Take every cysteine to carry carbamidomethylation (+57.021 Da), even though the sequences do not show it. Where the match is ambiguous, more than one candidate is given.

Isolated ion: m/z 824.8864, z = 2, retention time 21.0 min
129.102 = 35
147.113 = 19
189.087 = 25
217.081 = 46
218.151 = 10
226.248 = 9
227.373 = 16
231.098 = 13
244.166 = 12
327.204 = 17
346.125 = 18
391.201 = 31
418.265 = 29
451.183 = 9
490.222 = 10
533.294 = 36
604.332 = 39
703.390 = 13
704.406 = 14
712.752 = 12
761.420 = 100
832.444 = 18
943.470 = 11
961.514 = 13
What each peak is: 147.113 y1 +K, 218.151 y2 +A, 418.265 y4 +SL, 533.294 y5 +N[Deamidated], 604.332 y6 +A, 832.444 y8 +EV, 217.081 b2 +SE, 346.125 b3 +E, 129.102 y1-H2O, 943.470 y9-NH3, 189.087 a2, 231.098 internal ET
Candidate: SEETNQQEVAN[Deamidated]SLAK
Probability: 98%
Modified residues: deamidation on N11
Elemental formula: C66H109N19O30
Precursor error: -0.3 ppm
Matched intensity: 54%
Bond coverage: 8 of 14
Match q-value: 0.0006
Organism: Homo sapiens

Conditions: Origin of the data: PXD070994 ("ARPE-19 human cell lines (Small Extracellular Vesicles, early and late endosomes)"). This one is from Homo sapiens. Fractions in SDS/DTT were cleaned with 8 M urea on filter columns, reduced and alkylated, then trypsin-digested overnight. Nano-LC on in-house C18 columns with a 113 min gradient, positive-mode top-15 DDA HCD on an Orbitrap; label-free. Recorded for this sample: strain: ARPE-19; material: late endosomes; genotype: wild type. The peptides result from digestion with trypsin. Spectra were acquired on Q Exactive HF.